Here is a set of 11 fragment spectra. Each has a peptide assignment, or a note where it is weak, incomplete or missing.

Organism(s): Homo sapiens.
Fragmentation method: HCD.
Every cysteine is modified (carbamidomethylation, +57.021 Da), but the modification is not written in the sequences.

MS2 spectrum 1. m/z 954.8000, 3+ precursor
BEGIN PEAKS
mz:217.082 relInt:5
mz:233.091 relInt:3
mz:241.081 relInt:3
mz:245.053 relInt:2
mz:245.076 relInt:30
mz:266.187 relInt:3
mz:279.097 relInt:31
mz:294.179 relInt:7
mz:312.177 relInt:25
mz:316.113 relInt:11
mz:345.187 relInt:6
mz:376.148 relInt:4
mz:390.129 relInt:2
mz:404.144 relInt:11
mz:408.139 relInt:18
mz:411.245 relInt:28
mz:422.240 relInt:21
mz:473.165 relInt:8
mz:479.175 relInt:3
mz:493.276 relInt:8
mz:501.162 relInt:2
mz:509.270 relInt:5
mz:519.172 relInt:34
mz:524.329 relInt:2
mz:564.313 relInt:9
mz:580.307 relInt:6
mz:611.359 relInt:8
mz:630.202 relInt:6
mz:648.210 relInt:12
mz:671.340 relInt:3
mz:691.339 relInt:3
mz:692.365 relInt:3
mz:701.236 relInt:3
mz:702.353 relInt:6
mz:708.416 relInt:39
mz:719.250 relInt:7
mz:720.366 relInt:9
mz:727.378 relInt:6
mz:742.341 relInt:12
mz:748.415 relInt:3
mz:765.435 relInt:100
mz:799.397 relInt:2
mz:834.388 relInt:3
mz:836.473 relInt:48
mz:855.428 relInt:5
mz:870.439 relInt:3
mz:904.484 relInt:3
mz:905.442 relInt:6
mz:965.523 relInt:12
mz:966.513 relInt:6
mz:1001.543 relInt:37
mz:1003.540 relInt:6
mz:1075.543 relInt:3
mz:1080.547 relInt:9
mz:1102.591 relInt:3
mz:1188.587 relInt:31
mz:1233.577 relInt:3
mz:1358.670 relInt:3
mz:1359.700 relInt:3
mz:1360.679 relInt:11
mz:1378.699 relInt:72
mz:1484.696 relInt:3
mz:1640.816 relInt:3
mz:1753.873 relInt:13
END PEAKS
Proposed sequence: (+43.01)-LSTFQQMWISKPEYDEAGPSIVHR [highly likely]
Taxon: Homo sapiens
Identified fragments:
312.177  y2
316.113  int. DEA
390.129  int. EYD-H2O
408.139  int. EYD
411.245  y3
479.175  int. YDEA
524.329  y4
611.359  y5
708.416  y6
748.415  y7-NH3
765.435  y7
799.397  y14++
834.388  y15-NH3++
836.473  y8
965.523  y9
1080.547  y10

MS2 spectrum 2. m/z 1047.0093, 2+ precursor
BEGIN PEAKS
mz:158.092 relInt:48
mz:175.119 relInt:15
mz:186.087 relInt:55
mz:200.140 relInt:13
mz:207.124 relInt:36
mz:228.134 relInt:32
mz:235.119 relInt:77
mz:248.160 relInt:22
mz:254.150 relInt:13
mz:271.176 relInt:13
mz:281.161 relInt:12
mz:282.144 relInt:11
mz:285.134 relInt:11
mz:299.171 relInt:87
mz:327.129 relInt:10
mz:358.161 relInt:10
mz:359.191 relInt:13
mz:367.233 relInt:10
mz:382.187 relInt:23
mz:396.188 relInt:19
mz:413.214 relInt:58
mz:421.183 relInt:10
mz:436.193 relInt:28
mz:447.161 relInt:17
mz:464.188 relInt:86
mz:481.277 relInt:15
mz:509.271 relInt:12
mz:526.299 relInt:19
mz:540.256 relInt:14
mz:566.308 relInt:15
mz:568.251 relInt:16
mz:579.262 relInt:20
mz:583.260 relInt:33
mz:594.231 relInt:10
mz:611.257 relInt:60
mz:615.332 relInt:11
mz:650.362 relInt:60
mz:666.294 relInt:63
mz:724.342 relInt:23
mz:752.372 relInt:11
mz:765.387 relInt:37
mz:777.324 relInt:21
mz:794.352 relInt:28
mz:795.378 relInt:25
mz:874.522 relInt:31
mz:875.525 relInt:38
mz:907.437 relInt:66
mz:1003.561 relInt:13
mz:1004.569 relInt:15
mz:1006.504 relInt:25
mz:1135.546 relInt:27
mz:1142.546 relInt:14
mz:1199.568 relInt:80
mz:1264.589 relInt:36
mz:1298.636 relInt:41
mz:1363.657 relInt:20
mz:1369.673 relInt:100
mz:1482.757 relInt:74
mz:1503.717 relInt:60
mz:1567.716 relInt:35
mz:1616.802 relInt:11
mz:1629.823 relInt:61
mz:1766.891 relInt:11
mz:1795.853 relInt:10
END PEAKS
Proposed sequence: (+43.01)-GEPHFIAVGYVDDTQFVR [almost certain]
Identified fragments:
158.092  y1-NH3
175.119  y1
228.134  int. AVG
327.129  b3
382.187  int. PHF
436.193  a4
464.188  b4
566.308  int. PHFIA
583.260  a5
611.257  b5
650.362  y5
724.342  b6
765.387  y6
795.378  b7
1142.546  y9
1199.568  y10
1298.636  y11
1369.673  y12
1482.757  y13
1629.823  y14
1766.891  y15
Further peaks fit a co-eluting peptide: NALNIGM(+15.99)VEEVLQSSDETK (2+), giving b2 186.087, y2 248.160, b3 299.171, b4 413.214, b5 526.299, y5 579.262, y6 666.294, y7 794.352, y8 907.437, y9 1006.504, y10 1135.546, y11 1264.589, y12 1363.657, y14 1567.716

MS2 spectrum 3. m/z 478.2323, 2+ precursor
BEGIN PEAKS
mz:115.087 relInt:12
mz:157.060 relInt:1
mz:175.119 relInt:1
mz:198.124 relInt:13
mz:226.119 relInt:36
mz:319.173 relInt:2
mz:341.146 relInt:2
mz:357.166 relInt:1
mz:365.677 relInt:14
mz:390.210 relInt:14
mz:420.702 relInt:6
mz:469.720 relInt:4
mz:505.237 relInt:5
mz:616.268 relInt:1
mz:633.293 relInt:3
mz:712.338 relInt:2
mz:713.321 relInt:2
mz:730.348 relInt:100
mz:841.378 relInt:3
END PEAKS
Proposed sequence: PQPQDAGSR [almost certain]
Taxon: Homo sapiens
Identified fragments:
175.119  y1
198.124  a2
226.119  b2
319.173  y3
341.146  int. PQD
357.166  y7-NH3++
365.677  y7++
390.210  y4
420.702  y8-H2O++
469.720  precursor-NH3++
505.237  y5
616.268  y6-NH3
633.293  y6
712.338  y7-H2O
713.321  y7-NH3
730.348  y7
841.378  y8-NH3

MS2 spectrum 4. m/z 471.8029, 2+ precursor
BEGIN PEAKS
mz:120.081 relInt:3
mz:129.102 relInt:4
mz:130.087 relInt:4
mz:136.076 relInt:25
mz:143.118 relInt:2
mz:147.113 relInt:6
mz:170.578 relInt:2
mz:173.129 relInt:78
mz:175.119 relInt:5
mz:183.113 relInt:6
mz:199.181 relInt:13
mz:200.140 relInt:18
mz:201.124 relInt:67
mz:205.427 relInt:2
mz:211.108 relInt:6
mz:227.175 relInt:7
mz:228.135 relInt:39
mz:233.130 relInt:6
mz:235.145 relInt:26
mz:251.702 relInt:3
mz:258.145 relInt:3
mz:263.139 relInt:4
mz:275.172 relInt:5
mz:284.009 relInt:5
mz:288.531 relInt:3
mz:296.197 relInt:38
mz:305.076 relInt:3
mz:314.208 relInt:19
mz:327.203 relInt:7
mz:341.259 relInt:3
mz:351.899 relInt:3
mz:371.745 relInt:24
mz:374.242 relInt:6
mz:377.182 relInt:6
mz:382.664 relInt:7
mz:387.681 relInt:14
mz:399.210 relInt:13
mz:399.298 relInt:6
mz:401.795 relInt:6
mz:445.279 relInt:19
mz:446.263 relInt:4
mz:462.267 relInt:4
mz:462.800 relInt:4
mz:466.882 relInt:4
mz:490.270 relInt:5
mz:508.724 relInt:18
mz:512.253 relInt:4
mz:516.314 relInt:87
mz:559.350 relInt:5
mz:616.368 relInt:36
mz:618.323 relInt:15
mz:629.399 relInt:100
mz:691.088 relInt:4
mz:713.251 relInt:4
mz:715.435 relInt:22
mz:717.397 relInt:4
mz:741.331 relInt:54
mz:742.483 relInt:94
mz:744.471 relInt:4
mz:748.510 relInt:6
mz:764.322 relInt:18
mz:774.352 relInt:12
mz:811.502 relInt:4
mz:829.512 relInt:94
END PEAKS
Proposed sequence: ISIIAAVQK [almost certain]
Taxon: Homo sapiens
Identified fragments:
129.102  y1-H2O
130.087  y1-NH3
147.113  y1
173.129  a2
183.113  b2-H2O
199.181  int. II-CO
200.140  int. VQ-CO
201.124  b2
227.175  int. II
228.135  int. VQ
258.145  y2-NH3
275.172  y2
296.197  b3-H2O
314.208  b3
371.745  y7++
374.242  y3
445.279  y4
462.800  precursor-H2O++
516.314  y5
629.399  y6
742.483  y7
811.502  y8-H2O
829.512  y8

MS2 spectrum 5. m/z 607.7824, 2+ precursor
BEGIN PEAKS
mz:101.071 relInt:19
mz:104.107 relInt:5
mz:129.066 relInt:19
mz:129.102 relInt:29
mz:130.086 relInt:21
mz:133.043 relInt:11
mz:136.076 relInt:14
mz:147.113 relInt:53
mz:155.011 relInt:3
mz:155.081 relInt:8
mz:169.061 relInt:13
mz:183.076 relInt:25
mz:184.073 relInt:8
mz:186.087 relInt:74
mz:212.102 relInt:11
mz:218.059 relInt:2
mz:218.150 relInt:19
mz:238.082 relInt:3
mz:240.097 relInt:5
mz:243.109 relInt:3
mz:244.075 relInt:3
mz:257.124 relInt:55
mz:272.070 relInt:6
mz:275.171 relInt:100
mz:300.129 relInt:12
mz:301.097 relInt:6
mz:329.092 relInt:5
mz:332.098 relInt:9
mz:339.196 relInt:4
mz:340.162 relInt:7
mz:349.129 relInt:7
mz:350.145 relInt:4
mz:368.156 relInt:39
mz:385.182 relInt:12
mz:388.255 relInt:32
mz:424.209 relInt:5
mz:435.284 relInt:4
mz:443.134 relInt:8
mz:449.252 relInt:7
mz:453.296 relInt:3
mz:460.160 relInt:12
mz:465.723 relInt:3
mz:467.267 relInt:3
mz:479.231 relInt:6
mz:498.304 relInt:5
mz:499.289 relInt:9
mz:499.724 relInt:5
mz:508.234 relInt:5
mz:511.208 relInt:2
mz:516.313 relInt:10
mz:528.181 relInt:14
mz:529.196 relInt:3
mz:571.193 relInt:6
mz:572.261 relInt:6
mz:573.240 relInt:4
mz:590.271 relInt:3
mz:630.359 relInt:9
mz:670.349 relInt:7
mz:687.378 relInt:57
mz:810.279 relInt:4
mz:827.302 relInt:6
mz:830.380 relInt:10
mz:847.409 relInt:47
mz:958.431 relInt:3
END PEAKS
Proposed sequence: (-17.03)-QAGQCGNQIGAK [almost certain]
Identified fragments:
101.071  immonium Q
129.066  int. AG
129.102  y1-H2O
130.086  y1-NH3
133.043  immonium C(cam)
147.113  y1
155.081  a2
183.076  b2
186.087  int. GQ
212.102  a3
218.059  int. CG
218.150  y2
240.097  b3
243.109  int. NQ
257.124  int. AGQ
275.171  y3
300.129  int. GNQ
340.162  a4
350.145  b4-H2O
368.156  b4
388.255  y4
424.209  y8++
460.160  int. QCGN
499.289  y5-NH3
508.234  y10-NH3++
516.313  y5
528.181  b5
630.359  y6
670.349  y7-NH3
687.378  y7
810.279  b8-NH3
827.302  b8
830.380  y8-NH3
847.409  y8

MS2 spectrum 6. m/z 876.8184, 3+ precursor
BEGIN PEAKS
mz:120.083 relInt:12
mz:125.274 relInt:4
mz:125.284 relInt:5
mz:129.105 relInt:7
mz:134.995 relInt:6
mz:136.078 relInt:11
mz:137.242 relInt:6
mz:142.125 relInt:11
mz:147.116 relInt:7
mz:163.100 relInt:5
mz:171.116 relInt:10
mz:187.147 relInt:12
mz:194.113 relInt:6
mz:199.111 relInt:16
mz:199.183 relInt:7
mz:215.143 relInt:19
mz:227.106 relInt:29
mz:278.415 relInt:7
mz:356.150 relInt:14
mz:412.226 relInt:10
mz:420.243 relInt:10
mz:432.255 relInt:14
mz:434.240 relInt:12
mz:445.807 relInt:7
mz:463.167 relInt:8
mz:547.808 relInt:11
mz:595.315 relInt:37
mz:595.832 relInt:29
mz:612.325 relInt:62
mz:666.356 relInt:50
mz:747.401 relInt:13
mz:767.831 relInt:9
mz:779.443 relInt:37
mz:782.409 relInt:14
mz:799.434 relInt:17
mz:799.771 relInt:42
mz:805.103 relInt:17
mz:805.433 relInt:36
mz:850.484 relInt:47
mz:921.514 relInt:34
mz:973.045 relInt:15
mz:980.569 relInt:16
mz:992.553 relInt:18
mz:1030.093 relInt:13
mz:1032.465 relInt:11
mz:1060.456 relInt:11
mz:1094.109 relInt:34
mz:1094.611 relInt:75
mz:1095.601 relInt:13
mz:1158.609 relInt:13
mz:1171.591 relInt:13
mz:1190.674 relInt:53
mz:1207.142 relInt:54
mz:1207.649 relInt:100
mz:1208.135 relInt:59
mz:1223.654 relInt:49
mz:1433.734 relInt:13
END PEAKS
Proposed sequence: TITGLN(+0.98)VLRIINEPTAAAIAYGLDK [about even]; else TITGLNVLRIINEPTAAAIAYGLDK via the M+1 peak [less likely]; else TITGLNVLRIIN(+0.98)EPTAAAIAYGLDK [less likely]
Taxon: Homo sapiens
Identified fragments, taking the likeliest candidate:
129.105  y1-H2O
136.078  immonium Y
147.116  y1
187.147  a2
215.143  b2
412.226  int. PTAAA
432.255  y4
595.315  y5
595.832  y12++
666.356  y6
779.443  y7
850.484  y8
921.514  y9
992.553  y10
1190.674  y12
1433.734  y14

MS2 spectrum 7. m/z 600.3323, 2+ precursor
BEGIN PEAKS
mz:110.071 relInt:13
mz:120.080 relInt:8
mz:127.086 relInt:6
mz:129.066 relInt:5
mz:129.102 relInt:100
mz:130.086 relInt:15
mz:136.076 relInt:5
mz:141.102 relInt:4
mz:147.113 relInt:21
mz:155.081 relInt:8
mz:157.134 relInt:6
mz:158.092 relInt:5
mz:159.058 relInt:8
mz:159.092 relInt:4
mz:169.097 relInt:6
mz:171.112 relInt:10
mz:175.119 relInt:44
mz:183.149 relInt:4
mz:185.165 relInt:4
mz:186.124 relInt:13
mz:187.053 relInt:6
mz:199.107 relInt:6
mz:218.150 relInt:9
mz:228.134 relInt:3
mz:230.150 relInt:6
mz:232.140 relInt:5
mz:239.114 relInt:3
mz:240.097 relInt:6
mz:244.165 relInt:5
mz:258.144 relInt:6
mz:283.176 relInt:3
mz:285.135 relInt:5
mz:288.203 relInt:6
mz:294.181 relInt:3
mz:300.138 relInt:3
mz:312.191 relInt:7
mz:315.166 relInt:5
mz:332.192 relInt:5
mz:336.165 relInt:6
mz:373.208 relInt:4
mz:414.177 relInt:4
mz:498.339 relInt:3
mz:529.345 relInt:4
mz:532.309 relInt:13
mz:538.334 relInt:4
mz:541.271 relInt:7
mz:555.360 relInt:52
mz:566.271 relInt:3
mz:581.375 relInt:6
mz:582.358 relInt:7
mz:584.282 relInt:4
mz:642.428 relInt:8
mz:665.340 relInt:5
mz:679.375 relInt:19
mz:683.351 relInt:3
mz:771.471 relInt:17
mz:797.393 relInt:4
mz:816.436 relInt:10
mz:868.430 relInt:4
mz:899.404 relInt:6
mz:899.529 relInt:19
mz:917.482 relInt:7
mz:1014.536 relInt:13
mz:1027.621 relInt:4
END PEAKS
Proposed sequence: GKPTHFTVNAK [almost certain]
Taxon: Homo sapiens
Identified fragments:
110.071  immonium H
120.080  immonium F
129.102  y1-H2O
130.086  y1-NH3
147.113  y1
169.097  b2-NH3
186.124  b2
218.150  y2
258.144  y5-NH3++
283.176  b3
315.166  y3-NH3
332.192  y3
336.165  int. PTH
532.309  y5
584.282  int. PTHFT
679.375  y6
683.351  int. PTHFTV
816.436  y7
917.482  y8
1014.536  y9

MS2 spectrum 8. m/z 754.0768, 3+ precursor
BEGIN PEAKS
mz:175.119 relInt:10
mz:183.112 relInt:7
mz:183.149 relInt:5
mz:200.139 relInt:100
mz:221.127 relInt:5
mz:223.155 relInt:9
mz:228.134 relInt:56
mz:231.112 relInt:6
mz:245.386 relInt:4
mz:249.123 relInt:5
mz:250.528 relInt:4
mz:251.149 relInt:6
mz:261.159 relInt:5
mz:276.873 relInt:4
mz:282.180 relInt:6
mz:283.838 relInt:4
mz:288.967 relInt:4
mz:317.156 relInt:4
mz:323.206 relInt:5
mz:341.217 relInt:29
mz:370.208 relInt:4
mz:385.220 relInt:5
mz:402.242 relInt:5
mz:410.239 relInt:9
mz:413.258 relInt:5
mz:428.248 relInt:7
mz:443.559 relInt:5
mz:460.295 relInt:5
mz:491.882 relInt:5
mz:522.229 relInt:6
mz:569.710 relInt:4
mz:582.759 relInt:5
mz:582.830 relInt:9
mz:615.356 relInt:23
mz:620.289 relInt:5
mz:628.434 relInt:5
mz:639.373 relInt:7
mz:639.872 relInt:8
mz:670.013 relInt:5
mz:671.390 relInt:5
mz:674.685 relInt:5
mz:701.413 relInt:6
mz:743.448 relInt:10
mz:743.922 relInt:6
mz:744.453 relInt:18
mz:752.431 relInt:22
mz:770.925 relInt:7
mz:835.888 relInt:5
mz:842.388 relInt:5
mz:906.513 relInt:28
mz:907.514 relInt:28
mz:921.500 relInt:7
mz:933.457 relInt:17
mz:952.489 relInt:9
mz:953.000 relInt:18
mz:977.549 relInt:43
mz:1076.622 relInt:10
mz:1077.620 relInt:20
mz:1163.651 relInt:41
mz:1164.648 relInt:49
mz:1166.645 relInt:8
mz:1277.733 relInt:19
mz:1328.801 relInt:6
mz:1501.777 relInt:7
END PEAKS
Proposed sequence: (+42.01)-LSNEDRNLLSVAYKNVVGAR [highly likely]
Taxon: Homo sapiens
Identified fragments:
175.119  y1
228.134  int. VGA
341.217  int. NLL
370.208  int. NVVG
385.220  y4-NH3
402.242  y4
428.248  int. NLLS
615.356  y6
743.448  y7
743.922  y14-NH3++
752.431  y14++
906.513  y8
907.514  y8 isotope
977.549  y9
1076.622  y10
1163.651  y11
1164.648  y11 isotope

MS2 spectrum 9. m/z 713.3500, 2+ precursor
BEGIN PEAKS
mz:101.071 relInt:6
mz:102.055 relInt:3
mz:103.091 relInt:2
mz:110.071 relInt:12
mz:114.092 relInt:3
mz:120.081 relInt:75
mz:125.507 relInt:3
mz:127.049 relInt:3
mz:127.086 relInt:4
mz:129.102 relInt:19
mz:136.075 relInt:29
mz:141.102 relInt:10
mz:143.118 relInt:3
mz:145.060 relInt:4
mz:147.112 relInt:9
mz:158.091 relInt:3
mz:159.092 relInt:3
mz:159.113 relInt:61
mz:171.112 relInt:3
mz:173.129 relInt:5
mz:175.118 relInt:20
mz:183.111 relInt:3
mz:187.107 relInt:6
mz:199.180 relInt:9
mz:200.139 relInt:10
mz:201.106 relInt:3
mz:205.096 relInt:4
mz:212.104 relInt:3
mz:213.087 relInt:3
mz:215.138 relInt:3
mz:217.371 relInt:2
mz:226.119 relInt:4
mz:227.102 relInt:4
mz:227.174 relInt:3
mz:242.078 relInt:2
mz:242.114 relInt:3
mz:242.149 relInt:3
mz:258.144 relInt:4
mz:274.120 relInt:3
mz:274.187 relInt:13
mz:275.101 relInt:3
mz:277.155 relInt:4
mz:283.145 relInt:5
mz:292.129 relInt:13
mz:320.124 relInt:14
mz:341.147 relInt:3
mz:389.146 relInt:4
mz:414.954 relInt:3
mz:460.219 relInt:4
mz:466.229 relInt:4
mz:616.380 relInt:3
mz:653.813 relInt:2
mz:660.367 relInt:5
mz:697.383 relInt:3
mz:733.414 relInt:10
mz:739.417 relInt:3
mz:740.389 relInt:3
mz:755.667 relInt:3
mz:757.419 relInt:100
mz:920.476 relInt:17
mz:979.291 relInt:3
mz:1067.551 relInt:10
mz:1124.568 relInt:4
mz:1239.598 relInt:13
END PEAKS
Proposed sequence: SVN(+0.98)GFYPGSIEVR [almost certain]
Identified fragments:
102.055  immonium E
120.081  immonium F
127.049  int. GS-H2O
136.075  immonium Y
145.060  int. GS
158.091  y1-NH3
159.113  a2
175.118  y1
187.107  b2
205.096  int. GF
242.114  int. PGS
258.144  int. GSI
274.187  y2
320.124  int. N(+0.98)GF
341.147  b4-H2O
660.367  y6
739.417  y7-H2O
740.389  y7-NH3
757.419  y7
920.476  y8
1067.551  y9
1124.568  y10
1239.598  y11

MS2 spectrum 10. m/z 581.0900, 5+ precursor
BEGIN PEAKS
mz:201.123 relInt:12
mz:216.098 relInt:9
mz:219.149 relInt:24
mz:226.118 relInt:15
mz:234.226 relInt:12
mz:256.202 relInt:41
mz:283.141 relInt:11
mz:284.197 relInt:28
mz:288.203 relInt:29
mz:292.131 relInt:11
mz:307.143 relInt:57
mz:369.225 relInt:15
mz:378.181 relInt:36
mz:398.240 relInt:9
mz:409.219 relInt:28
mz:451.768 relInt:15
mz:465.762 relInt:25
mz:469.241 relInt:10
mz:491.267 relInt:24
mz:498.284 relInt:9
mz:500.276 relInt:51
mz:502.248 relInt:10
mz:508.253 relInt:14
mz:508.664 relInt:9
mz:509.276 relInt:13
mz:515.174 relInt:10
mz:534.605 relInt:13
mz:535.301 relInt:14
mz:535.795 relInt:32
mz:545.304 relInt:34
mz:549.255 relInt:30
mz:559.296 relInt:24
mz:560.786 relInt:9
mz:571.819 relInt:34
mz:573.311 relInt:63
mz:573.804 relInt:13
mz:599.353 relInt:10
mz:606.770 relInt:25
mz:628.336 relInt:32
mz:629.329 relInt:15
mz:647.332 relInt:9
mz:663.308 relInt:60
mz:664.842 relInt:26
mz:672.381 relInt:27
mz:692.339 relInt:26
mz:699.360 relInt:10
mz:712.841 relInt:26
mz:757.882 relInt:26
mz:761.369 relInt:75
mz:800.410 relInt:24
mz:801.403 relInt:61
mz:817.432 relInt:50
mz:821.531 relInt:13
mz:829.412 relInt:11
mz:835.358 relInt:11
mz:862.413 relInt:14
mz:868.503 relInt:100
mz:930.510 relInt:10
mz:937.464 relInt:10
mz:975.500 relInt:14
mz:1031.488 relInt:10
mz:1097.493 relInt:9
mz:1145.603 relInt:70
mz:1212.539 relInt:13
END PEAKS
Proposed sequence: (+42.01)-ILNHPGQISAGYSPVIDCHTAHIACK [highly likely]
Taxon: Homo sapiens
Identified fragments:
216.098  int. SAG
283.141  int. PGQ
292.131  int. AGY
307.143  y2
378.181  y3
469.241  y8++
491.267  y4
549.255  y9++
606.770  y10++
647.332  b12++
663.308  y11++
699.360  y6
712.841  y12++
761.369  y13++
800.410  y7
937.464  y8
1097.493  y9
1212.539  y10

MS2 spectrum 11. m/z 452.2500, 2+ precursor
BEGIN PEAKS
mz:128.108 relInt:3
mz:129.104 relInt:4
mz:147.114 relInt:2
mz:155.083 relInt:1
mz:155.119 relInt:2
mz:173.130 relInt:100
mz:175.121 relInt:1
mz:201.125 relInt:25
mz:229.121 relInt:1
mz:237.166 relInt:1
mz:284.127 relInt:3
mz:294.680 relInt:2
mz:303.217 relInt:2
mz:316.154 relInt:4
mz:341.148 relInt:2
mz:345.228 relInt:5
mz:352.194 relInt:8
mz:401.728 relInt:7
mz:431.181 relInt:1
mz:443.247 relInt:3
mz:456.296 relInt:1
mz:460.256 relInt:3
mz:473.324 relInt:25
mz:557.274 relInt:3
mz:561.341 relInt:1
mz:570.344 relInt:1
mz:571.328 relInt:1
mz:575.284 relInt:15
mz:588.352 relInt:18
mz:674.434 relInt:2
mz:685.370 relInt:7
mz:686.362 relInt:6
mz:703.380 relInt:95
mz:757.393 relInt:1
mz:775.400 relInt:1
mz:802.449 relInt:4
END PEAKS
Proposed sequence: TVDDGIRK [almost certain]
Taxon: Homo sapiens
Identified fragments:
129.104  y1-H2O
147.114  y1
173.130  a2
201.125  b2
237.166  y4++
294.680  y5++
303.217  y2
316.154  b3
352.194  y6++
401.728  y7++
431.181  b4
443.247  precursor-H2O++
456.296  y4-NH3
473.324  y4
570.344  y5-H2O
571.328  y5-NH3
588.352  y5
685.370  y6-H2O
703.380  y6
757.393  b7
802.449  y7